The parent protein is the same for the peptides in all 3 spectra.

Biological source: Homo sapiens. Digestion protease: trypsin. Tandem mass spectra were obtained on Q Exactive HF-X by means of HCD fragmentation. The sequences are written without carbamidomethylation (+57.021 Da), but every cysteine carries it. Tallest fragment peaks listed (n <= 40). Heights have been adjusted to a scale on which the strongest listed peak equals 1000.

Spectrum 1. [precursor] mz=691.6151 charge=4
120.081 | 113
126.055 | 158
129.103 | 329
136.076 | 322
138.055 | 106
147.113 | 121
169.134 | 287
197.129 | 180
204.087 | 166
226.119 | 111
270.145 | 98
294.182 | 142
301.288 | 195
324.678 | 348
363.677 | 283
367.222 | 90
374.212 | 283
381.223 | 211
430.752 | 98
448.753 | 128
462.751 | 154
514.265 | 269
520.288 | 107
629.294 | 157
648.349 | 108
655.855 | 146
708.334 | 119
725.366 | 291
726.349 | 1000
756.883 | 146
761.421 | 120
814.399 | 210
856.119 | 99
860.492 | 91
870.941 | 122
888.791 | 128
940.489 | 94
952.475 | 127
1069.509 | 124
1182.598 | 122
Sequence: VPTAIHQLYLDSN[Deamidated]KIETIPN[Deamidated]GYFK 0.98
Ion assignments: 147.11 = y1, 294.18 = y2, 514.27 = y4, 629.29 = y5, 726.35 = y6, 363.68 = y6^2, 940.49 = y8, 1069.51 = y9, 1182.60 = y10, 655.86 = y11^2, 756.88 = y13^2, 814.40 = y14^2, 870.94 = y15^2, 952.48 = y16^2, 888.79 = y23^3, 197.13 = b2, 374.21 = b7^2, 860.49 = b8, 430.75 = b8^2, 129.10 = y1-H2O, 169.13 = a2, 270.15 = internal PTA, 520.29 = internal PTAIH, 648.35 = internal PTAIHQ, 120.08 = imm. F, 136.08 = imm. Y

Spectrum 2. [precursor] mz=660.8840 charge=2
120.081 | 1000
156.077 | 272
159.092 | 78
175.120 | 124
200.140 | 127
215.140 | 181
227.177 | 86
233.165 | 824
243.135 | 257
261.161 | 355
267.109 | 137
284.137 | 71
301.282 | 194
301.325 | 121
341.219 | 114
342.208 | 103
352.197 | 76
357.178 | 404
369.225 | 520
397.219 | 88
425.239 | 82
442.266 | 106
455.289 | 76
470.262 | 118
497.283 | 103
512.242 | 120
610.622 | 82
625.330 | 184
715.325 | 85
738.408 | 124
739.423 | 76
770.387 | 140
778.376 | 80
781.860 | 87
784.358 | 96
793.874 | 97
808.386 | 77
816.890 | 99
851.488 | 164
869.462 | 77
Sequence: LENLLLLDLQH 0.99
Ion assignments: 156.08 = y1, 284.14 = y2, 397.22 = y3, 512.24 = y4, 625.33 = y5, 738.41 = y6, 851.49 = y7, 243.14 = b2, 357.18 = b3, 470.26 = b4, 267.11 = y2-NH3, 215.14 = a2, 442.27 = a4, 341.22 = internal NLL, 455.29 = internal LLLD

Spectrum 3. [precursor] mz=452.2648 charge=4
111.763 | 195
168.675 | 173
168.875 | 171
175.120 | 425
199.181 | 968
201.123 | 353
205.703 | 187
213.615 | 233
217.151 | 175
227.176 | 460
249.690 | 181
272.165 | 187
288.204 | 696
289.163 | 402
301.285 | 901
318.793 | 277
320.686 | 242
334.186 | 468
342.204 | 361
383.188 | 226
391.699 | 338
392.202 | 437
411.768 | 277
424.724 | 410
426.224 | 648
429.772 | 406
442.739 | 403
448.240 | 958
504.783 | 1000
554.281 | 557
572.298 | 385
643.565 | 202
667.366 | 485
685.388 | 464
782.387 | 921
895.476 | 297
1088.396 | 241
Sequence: SKLENLLLLDLQHNR 0.99
Ion assignments: 175.12 = y1, 289.16 = y2, 426.22 = y3, 213.62 = y3^2, 554.28 = y4, 667.37 = y5, 334.19 = y5^2, 782.39 = y6, 391.70 = y6^2, 895.48 = y7, 448.24 = y7^2, 504.78 = y8^2, 572.30 = b5, 685.39 = b6, 383.19 = y6-NH3^2, 199.18 = internal LL-CO, 227.18 = internal LL, 342.20 = internal LLD

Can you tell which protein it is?
Prolargin (PRELP, P51888).

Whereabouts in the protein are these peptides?
SKLENLLLLDLQHNR (192-206), LENLLLLDLQH (194-204), VPTAIHQLYLDSNKIETIPNGYFK (240-263).

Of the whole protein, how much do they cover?
10% coverage, from 39 of 382 residues.